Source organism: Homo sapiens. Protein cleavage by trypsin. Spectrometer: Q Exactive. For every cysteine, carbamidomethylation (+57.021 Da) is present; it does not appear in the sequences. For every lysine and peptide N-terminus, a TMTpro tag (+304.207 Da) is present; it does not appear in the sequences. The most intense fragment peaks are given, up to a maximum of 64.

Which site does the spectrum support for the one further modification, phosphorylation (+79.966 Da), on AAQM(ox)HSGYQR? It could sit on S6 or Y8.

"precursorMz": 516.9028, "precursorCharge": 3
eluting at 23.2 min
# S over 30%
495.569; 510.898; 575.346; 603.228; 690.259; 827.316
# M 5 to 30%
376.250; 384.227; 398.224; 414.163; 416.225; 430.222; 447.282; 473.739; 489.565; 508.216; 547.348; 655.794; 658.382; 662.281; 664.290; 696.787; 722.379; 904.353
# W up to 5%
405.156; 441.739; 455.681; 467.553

The modification is placed on Y8, which gives AAQM(ox)HSGY(ph)QR. For b6++ at 473.739 and y4+ at 603.228, Y8 gives a match and placement on S6 gives none.

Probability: 99%
Fragment annotation: 376.250 -> b1+; 405.156 -> y6-H2O++; 414.163 -> y6++; 430.222 -> b5++; 447.282 -> b2+; 473.739 -> b6++; 495.569 -> p-CH4SO+++; 510.898 -> p-H2O+++; 547.348 -> a3+; 575.346 -> b3+; 603.228 -> y4+; 658.382 -> b4-CH4SO+; 690.259 -> y5+; 722.379 -> b4+; 827.316 -> y6+